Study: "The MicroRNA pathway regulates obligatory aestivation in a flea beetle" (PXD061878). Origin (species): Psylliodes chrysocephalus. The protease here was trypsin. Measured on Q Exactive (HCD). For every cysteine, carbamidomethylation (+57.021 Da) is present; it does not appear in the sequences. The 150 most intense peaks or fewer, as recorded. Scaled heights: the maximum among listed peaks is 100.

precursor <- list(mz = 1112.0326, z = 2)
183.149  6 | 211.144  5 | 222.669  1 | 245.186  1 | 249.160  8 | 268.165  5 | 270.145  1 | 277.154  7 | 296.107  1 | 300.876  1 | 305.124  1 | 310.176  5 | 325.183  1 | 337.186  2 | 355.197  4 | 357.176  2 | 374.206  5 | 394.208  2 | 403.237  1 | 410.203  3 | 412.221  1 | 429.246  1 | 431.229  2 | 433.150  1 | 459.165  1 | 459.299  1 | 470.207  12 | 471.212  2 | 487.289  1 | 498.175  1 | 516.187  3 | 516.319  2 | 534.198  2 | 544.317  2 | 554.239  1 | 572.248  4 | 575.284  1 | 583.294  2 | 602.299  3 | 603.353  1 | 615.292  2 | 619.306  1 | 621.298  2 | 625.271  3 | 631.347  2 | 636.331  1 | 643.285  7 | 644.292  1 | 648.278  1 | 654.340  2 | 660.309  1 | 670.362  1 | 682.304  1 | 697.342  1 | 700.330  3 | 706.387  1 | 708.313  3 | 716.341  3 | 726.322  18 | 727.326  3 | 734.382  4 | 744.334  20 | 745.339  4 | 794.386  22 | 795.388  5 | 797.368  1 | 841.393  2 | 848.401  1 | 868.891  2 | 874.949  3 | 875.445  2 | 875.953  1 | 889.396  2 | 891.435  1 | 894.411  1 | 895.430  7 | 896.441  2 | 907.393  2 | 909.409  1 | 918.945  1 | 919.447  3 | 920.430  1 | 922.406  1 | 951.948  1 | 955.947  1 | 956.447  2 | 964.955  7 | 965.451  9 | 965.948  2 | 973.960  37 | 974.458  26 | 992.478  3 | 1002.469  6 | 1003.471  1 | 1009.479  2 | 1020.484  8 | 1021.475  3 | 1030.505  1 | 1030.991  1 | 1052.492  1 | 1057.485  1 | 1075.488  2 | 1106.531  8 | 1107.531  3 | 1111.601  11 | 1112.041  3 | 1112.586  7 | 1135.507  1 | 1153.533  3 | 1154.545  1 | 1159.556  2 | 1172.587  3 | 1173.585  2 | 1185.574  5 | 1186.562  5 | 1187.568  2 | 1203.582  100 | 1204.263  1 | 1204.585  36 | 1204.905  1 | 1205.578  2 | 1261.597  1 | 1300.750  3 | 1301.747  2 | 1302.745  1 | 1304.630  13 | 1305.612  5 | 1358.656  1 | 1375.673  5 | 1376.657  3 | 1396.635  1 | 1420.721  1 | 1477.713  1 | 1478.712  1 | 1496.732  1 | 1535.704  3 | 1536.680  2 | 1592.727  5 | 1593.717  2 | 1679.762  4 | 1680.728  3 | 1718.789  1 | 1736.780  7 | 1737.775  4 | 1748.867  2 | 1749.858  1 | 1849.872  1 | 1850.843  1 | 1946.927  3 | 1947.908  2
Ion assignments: y2 +YK at 310.18, y3 +C at 470.21, y4 +I at 583.29, y5 +N at 697.34, y6 +P at 794.39, y7 +T at 895.43, y8 +N at 1009.48, y9 +P at 1106.53, y10 +P at 1203.58, y10^2+ at 602.30, y11 +T at 1304.63, y12 +A at 1375.67, y13 +C at 1535.70, y14 +G at 1592.73, y15 +S at 1679.76, y16 +G at 1736.78, y16^2+ at 868.89, y17 +L at 1849.87, y18 +P at 1946.93, y18^2+ at 973.96, y19^2+ +L at 1030.51, b2 +YL at 277.15, b3 +P at 374.21, b4 +L at 487.29, b5 +G at 544.32, b6 +S at 631.35, b8 +GC at 848.40, b9 +A at 919.45, b10 +T at 1020.48, y10-H2O at 1185.57, y10-NH3 at 1186.56, y12-NH3 at 1358.66, y16-H2O at 1718.79, y18-H2O^2+ at 964.96, y18-NH3^2+ at 965.45, b7-H2O at 670.36, b10-H2O at 1002.47, a2 at 249.16, a4 at 459.30, a5 at 516.32, a6 at 603.35, parent^2+ at 1112.04, LP-CO internal at 183.15, LP internal at 211.14, PLG internal at 268.17, ATP internal at 270.15, PLGS internal at 355.20, TPPN internal at 410.20, PLGSG internal at 412.22, PLGSGC internal at 572.25, PPNTPN internal at 621.30, PNICY internal at 648.28, y3 M+1 at 471.21, y6 M+1 at 795.39, y7 M+1 at 896.44, y18-NH3^2+ M+1 at 965.95, y18^2+ M+1 at 974.46, b10-H2O M+1 at 1003.47, y9 M+1 at 1107.53, y10-NH3 M+1 at 1187.57, y10 M+1 at 1204.59, y10 M+2 at 1205.58, y14 M+1 at 1593.72, y16 M+1 at 1737.78
Interpretation: YLPLGSGCATPPNTPNICYK, near certain
Formula: C98H151N25O30S2
Monoisotopic mass: 2222.0500 Da
Precursor mass error: +0.3 ppm
Bond coverage: 18 of 19
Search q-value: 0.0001
Protein's organism: Psylliodes chrysocephalus
Measured neutral mass: 2222.051 Da